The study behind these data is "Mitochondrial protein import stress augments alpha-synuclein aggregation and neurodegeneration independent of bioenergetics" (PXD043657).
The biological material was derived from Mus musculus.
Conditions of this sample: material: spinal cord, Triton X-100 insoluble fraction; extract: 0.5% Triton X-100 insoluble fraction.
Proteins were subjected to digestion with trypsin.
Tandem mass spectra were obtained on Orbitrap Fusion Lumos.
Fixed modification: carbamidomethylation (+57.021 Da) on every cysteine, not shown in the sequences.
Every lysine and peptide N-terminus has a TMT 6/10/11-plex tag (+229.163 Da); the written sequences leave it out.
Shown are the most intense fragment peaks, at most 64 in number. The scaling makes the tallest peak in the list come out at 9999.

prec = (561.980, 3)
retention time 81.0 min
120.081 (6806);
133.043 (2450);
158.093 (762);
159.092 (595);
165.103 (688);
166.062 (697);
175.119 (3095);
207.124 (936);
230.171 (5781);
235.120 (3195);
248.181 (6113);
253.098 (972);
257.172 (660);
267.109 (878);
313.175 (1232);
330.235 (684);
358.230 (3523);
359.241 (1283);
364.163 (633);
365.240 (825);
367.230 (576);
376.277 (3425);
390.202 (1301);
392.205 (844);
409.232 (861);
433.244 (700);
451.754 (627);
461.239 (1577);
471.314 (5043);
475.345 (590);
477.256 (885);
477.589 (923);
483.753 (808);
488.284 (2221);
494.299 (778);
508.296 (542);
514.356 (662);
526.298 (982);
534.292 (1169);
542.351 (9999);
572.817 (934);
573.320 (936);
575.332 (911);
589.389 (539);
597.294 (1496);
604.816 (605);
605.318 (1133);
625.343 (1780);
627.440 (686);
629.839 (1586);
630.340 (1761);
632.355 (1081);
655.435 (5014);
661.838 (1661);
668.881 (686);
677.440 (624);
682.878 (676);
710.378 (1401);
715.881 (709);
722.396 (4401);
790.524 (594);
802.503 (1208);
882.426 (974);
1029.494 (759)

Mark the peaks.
{"b(3)": 542.351, "Imm-F": 120.081, "whole tag": 230.171, "b(2)": 471.314, "b(4)": 655.435, "y(6)": 722.396, "b(1)": 358.230, "internal PH": 235.120, "y(1)": 175.119, "Imm-C(cam)": 133.043, "y(4)": 488.284, "y(5)": 625.343, "y(3)": 359.241, "y(5)^2": 313.175, "b(5)": 802.503, "y(7)": 882.426, "internal PH-28": 207.124, "internal HE": 267.109, "y(1)-17": 158.093, "y(8)": 1029.494, "a(4)": 627.440, "a(1)": 330.235, "a(3)": 514.356, "internal PHE": 364.163}

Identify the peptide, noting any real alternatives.
* QLAIFCPHEALR [99%]

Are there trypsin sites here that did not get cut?
None.